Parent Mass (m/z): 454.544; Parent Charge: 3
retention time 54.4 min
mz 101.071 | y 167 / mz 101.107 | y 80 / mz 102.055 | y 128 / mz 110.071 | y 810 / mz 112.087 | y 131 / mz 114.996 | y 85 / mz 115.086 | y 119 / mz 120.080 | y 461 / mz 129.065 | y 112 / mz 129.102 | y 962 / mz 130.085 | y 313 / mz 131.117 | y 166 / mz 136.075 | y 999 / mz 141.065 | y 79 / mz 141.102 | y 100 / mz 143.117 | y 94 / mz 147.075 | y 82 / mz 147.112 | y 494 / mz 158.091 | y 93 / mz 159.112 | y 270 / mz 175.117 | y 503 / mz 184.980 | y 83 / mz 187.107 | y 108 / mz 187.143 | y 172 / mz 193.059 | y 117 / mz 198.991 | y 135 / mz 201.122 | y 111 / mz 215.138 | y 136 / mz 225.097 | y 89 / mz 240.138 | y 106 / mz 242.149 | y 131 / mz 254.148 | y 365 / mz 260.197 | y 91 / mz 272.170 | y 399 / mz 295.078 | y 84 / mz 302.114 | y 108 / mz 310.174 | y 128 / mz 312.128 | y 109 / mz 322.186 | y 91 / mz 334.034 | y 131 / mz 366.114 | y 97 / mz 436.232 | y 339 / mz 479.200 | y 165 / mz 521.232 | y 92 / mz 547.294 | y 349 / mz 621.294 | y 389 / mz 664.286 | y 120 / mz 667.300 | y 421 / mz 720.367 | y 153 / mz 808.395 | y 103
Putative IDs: {"M(ox)M(ox)ALYVSSHYK": "99%"}
Modified residues: oxidation on M1 and oxidation on M2; Backbone bonds with an ion: 7 of 10; From protein: RNA cytidine acetyltransferase (KRE33, P53914); Location: 537-547; Measured neutral mass: 1360.610 Da; Stretches of unproven order: S7-H9
Peak assignments: imm. K 101.107, imm. H 110.071, y1-H2O 129.102, y1-NH3 130.085, imm. Y 136.075, y1 147.112, b2 295.078, b3-CH4SO 302.114, y2 310.174, internal-SSH 312.128, b3 366.114, b4 479.200, y5 621.294, y6 720.367

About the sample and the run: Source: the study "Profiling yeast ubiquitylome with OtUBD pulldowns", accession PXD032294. The sample derives from Saccharomyces cerevisiae. Digestion was done with trypsin. Instrument = Q Exactive.